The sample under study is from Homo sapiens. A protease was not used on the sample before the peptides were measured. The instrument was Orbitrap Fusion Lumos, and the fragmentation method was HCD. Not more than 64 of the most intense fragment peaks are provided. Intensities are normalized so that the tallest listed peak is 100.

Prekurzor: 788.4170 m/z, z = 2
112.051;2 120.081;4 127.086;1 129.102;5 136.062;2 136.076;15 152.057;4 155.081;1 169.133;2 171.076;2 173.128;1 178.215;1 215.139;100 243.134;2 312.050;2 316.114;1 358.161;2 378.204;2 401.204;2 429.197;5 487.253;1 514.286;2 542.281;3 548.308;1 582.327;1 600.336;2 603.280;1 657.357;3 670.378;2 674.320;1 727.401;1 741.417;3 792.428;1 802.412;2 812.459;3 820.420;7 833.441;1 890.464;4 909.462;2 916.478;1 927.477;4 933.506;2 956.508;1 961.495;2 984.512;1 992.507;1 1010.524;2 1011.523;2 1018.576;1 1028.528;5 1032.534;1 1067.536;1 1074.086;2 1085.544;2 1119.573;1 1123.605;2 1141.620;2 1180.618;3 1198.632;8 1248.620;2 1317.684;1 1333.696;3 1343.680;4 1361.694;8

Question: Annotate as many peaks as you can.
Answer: {"y2": 215.139, "y3": 378.204, "y5": 548.308, "y13": 1333.696, "b2": 243.134, "b3": 358.161, "b4": 429.197, "b5": 542.281, "b6": 670.378, "b7": 741.417, "b8": 812.459, "b9": 927.477, "b10": 1028.528, "b11": 1141.620, "b12": 1198.632, "b13": 1361.694, "b9-H2O": 909.462, "b10-H2O": 1010.524, "b11-H2O": 1123.605, "b12-H2O": 1180.618, "b13-H2O": 1343.680, "a4": 401.204, "a5": 514.286, "internal-EDA": 316.114, "imm. Y": 136.076, "b10-H2O isotope": 1011.523}

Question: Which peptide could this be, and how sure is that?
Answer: IEDALKAADTIGYPV 0.99

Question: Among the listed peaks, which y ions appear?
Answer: y2, y3, y5 and y13.

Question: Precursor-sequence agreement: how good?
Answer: The theoretical value, m/z 788.4169, yields a relative error of +0.2 ppm.

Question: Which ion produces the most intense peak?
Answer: m/z 215.139 is assigned as y2, that is, the last 2 residues (PV), charge 1+.